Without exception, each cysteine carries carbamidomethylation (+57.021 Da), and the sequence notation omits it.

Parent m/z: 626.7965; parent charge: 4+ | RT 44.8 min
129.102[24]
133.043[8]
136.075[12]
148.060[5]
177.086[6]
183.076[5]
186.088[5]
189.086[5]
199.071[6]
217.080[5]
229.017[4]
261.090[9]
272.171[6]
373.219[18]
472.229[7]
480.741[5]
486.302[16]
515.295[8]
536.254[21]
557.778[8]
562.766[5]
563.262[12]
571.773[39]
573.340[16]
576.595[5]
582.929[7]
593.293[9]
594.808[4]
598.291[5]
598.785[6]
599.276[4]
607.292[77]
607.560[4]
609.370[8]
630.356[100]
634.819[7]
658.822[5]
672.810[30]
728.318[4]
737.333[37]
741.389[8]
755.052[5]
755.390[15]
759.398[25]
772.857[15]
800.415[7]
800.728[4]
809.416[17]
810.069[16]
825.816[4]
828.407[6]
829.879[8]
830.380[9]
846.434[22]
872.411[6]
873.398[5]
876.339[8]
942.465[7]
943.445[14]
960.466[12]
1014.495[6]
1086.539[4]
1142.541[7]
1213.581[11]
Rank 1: KEEREAEAQAAMEANSEGSLTRP, probability 99%
Modifications: none
Calculated monoisotopic mass: 2503.1609 Da
Precursor error: -1.6 ppm
Assigned peaks: y2 at 272.171; y3 at 373.219; y4 at 486.302; y5 at 573.340; y6 at 630.356; y7 at 759.398; y8 at 846.434; y9 at 960.466; y9^2+ at 480.741; b7 at 872.411; b8 at 943.445; b8^2+ at 472.229; b9^2+ at 536.254; b10 at 1142.541; b10^2+ at 571.773; b11 at 1213.581; b11^2+ at 607.292; b12^2+ at 672.810; b13^2+ at 737.333; b14^2+ at 772.857; b15^2+ at 829.879; b16^2+ at 873.398; y7-H2O at 741.389; y9-H2O at 942.465; y10-NH3 at 1014.495; b10-H2O^2+ at 562.766; b10-NH3^2+ at 563.262; b11-H2O^2+ at 598.291; b11-NH3^2+ at 598.785; b13-H2O^2+ at 728.318; AN internal at 186.088; SE-CO internal at 189.086; SE-H2O internal at 199.071; SE internal at 217.080; ME internal at 261.090; b15^2+ 13C at 830.380

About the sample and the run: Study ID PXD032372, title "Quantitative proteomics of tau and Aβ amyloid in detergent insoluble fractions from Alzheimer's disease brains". Species sampled: Homo sapiens. The sample: material: frontal cortex; clinical group: Alzheimer's disease. Digestion enzyme: Lys-N. Spectra were recorded on Orbitrap Eclipse using HCD fragmentation.